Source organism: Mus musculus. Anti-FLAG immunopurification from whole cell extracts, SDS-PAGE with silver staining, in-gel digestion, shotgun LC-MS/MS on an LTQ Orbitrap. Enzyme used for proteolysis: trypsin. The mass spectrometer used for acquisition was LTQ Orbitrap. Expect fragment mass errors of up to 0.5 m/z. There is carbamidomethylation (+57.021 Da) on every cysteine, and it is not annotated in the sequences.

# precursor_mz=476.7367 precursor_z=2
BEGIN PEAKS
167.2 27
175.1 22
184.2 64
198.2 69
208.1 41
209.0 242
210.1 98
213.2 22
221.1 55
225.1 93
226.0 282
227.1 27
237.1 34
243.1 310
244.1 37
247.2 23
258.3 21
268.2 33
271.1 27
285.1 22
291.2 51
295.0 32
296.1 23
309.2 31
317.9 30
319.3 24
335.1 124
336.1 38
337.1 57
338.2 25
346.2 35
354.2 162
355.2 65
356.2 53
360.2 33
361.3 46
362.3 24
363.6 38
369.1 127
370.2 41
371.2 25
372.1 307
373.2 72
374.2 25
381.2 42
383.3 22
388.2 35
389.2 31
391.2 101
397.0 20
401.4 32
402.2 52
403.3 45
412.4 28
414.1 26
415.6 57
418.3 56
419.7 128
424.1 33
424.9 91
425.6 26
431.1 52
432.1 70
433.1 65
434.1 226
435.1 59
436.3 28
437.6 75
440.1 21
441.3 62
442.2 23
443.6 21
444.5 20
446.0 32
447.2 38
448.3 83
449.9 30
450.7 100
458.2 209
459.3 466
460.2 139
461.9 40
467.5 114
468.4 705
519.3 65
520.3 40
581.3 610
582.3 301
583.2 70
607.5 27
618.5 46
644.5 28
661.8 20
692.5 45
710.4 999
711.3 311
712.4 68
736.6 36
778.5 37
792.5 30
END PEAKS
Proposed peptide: NKEFVCR
How sure: 98%
Other candidates: none in contention
Elemental formula: C40H65N13O12S | Theoretical neutral mass: 951.4596 Da | Precursor mass error: -0.8 ppm | Bond coverage: 6 of 6 | Protein match: Dedicator of cytokinesis protein 4 (Dock4, P59764) | Organism: Mus musculus
Assignments:
- y1, 175.1
- y2, 335.1
- y3, 434.1
- y4, 581.3
- y5, 710.4
- y6²⁺, 419.7
- b2, 243.1
- b3, 372.1
- b4, 519.3
- b2-H2O, 225.1
- b2-NH3, 226.0
- b3-H2O, 354.2
- b3 iso1, 373.2
- y3 iso1, 435.1
- y4 iso1, 582.3
- y5 iso1, 711.3